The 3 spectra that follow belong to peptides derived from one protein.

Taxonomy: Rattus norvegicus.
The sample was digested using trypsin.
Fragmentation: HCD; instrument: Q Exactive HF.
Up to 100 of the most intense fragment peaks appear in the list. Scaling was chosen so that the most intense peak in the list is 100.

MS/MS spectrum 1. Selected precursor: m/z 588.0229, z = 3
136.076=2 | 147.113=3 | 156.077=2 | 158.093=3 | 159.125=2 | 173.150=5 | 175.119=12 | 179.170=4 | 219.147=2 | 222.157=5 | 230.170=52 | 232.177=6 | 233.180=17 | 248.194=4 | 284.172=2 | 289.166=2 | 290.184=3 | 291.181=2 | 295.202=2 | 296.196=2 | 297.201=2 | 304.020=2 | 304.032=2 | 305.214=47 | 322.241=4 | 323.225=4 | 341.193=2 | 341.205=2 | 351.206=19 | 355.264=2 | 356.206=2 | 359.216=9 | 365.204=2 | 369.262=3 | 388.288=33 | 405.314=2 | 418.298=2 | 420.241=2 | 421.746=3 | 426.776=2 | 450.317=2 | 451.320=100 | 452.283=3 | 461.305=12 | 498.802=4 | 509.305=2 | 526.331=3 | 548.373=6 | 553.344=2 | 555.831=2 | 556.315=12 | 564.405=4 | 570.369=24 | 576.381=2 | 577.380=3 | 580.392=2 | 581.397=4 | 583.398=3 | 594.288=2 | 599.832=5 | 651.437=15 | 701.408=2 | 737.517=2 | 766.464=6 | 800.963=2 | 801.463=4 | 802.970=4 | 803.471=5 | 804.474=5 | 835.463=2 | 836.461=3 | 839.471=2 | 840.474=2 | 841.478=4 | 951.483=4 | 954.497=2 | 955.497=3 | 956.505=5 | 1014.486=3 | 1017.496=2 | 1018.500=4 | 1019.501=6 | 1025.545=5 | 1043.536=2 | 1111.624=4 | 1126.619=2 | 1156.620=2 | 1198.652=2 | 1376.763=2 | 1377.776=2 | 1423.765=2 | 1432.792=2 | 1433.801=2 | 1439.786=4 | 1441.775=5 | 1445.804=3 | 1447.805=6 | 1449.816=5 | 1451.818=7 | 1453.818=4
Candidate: [+304.2071]-K[+304.2071]GSDDSIK[+304.2071], 0.99
Peak identities:
451.320 → y(1)
305.214 → whole tag
651.437 → y(3)
556.315 → b(5)^2
766.464 → y(4)
1025.545 → y(7)
599.832 → b(6)^2
564.405 → y(2)
498.802 → b(4)^2
1111.624 → b(5)
369.262 → b(1)^2
1198.652 → b(6)
737.517 → b(1)

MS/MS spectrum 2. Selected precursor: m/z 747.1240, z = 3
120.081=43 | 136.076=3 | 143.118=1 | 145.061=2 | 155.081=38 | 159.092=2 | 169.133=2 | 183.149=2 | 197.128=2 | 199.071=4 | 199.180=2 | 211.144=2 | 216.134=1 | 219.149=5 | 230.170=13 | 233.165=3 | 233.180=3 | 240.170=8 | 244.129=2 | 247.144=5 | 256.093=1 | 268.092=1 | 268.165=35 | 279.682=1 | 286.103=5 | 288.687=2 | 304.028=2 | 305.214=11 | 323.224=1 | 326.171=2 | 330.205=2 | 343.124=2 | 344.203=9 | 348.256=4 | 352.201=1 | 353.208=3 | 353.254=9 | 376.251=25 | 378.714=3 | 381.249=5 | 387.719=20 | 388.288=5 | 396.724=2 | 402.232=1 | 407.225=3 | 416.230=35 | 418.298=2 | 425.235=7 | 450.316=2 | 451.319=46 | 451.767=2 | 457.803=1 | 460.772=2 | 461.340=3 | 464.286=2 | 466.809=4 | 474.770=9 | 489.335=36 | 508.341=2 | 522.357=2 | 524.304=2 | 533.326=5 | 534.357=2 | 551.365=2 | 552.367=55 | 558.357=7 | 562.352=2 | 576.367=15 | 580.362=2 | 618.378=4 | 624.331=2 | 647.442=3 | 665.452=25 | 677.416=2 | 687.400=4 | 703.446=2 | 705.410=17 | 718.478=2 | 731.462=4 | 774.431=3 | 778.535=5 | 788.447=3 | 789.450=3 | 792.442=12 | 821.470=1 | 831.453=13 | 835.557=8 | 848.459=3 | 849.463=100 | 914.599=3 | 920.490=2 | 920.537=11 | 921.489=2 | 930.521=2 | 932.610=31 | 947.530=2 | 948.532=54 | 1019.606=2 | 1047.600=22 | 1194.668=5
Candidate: [+304.2071]-AISESGVVFLPGLLTK[+304.2071], 0.99
Peak identities:
849.463 → b(6)
552.367 → y(2)
948.532 → b(7)
451.319 → y(1)
120.081 → F immonium
155.081 → int PG
489.335 → b(2)
268.165 → int LPG
932.610 → y(6)
376.251 → b(1)
665.452 → y(3)
1047.600 → b(8)
705.410 → b(4)
576.367 → b(3)
831.453 → b(6)-18
792.442 → b(5)
920.537 → a(7)
305.214 → whole tag
835.557 → y(5)
558.357 → b(3)-18
219.149 → int VF-28
381.249 → int LPGL
778.535 → y(4)
1194.668 → b(9)
247.144 → int VF
466.809 → y(6)^2
348.256 → a(1)
687.400 → b(4)-18
461.340 → a(2)
774.431 → b(5)-18
914.599 → y(6)-18
647.442 → y(3)-18
930.521 → b(7)-18
677.416 → a(4)
534.357 → y(2)-18
244.129 → int SGV
211.144 → int LP
183.149 → int LP-28
145.061 → int SG
1019.606 → a(8)
821.470 → a(6)
457.803 → y(6)-18^2

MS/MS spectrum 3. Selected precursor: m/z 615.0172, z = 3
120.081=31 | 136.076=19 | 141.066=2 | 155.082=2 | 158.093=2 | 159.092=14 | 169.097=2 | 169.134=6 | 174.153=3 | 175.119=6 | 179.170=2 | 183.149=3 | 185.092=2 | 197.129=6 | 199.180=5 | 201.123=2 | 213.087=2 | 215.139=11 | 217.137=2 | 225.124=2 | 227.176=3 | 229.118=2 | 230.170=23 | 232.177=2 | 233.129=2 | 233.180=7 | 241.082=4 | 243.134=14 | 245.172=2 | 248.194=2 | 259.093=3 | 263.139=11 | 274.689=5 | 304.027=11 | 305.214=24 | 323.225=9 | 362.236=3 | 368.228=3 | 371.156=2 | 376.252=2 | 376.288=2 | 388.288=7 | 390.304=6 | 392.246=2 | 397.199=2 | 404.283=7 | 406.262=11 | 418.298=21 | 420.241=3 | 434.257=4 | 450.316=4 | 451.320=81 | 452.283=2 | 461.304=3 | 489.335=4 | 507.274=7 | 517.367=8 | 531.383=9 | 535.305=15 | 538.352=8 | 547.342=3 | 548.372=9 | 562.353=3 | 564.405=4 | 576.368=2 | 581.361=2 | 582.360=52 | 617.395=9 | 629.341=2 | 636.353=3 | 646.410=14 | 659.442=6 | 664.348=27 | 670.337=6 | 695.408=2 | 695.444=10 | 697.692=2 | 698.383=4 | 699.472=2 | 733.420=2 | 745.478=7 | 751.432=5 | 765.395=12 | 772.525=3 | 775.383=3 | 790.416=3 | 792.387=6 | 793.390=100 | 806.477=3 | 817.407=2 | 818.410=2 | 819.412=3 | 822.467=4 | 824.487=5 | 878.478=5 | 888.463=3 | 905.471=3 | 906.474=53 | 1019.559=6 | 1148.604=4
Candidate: [+304.2071]-TEEELLEIMK[+304.2071], 0.99
Peak identities:
793.390 → b(4)
451.320 → y(1)
906.474 → b(5)
582.360 → y(2)
664.348 → b(3)
305.214 → whole tag
535.305 → b(2)
243.134 → int EL
765.395 → a(4)
215.139 → int EL-28
406.262 → b(1)
695.444 → y(3)
1019.559 → b(6)
878.478 → a(5)
199.180 → int LL-28
824.487 → y(4)
1148.604 → b(7)
241.082 → int EE-18
806.477 → y(4)-18
775.383 → b(4)-18
636.353 → a(3)
259.093 → int EE
888.463 → b(5)-18
227.176 → int LL
225.124 → int EL-18

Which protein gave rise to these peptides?
Liver carboxylesterase 1F (Ces1f, Q64573).

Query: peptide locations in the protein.
AISESGVVFLPGLLTK (243-258), TEEELLEIMK (289-298), KGSDDSIK (403-410).

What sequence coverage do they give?
6%, that is 34 of 561 residues.